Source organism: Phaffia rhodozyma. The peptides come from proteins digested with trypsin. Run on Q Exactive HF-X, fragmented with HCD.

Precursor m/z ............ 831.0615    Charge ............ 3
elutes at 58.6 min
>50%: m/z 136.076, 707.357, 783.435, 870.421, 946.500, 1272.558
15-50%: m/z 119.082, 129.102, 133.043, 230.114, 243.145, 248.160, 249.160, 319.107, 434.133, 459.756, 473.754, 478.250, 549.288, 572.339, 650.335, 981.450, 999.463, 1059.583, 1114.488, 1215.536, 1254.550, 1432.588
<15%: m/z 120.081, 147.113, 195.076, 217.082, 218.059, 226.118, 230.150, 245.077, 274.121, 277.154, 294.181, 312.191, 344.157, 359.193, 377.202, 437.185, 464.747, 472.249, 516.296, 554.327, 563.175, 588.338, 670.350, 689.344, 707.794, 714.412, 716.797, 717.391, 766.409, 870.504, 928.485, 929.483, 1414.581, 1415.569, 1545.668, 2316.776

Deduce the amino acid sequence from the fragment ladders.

Precursor m/z = 831.0615, charge = 3+, neutral mass = 2490.163 Da.

y series (read from the C-terminus; start 19.018, water plus a proton):
y1 147.113: +128.095 = K
y2 248.160: +101.047 = T
y3 377.202: +129.042 = E
y4 478.250: +101.048 = T
y5 549.288: +71.038 = A
y6 650.335: +101.047 = T
y7 707.357: +57.022 = G
y8 870.421: +163.064 = Y
y9 999.463: +129.042 = E
y10 1114.488: +115.025 = D
y11 1215.536: +101.048 = T
y12 1272.558: +57.022 = G
y13 1432.588: +160.030 = C(+57.02)
y14 1545.668: +113.080 = L/I
The gap from the last y ion to the whole peptide (MH+) is 945.50, which corresponds to an unread stretch

b series from the N-terminal end, starting value H+ (1.007):
b2 230.114: +229.107 = a gap that could be Q + T
b3 344.157: +114.043 = N
b4 472.249: +128.092 = K
b6 670.350: +198.101 = a gap that could be P + T
b7 783.435: +113.085 = L/I
b8 946.500: +163.065 = Y
b9 1059.583: +113.083 = L/I

Sequence with mass gaps: (229.107 Da)NK(198.101 Da)LYLC(+57.02)GTDEYGTATETK. Each L may be isoleucine.

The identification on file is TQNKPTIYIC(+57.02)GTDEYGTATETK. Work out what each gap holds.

TQ weighs 229.106, for the gap of 229.107.
PT weighs 198.100, for the gap of 198.101.
Total: 2490.158 Da calculated, 2490.163 Da from the precursor.

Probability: 99%
Peak annotations:
y1 +K	147.11
y2 +T	248.16
y3 +E	377.20
y4 +T	478.25
y5 +A	549.29
y6 +T	650.34
y7 +G	707.36
y8 +Y	870.42
y9 +E	999.46
y10 +D	1114.49
y11 +T	1215.54
y12 +G	1272.56
y13 +C(+57.02)	1432.59
y13++	716.80
y14 +I	1545.67
b2 +TQ	230.11
b3 +N	344.16
b4 +K	472.25
b6 +PT	670.35
b7 +I	783.44
b8 +Y	946.50
b8++	473.75
b9 +I	1059.58
b12++ +C(+57.02)GT	689.34
y1-H2O	129.10
y2-H2O	230.15
y3-H2O	359.19
y9-H2O	981.45
y12-H2O	1254.55
y13-H2O	1414.58
y13-NH3	1415.57
y13-H2O++	707.79
b7-NH3	766.41
b8-H2O	928.49
b8-H2O++	464.75
int(TD)	217.08
int(C(+57.02)G)	218.06
int(NK)	243.15
int(DE)	245.08
int(IY-CO)	249.16
int(IC(+57.02))	274.12
int(IY)	277.15
int(PTI-H2O)	294.18
int(PTI)	312.19
int(C(+57.02)GT)	319.11
int(C(+57.02)GTD)	434.13
int(YIC(+57.02))	437.19
int(PTIYI)	588.34
Imm-C(cam)	133.04
Imm-Y	136.08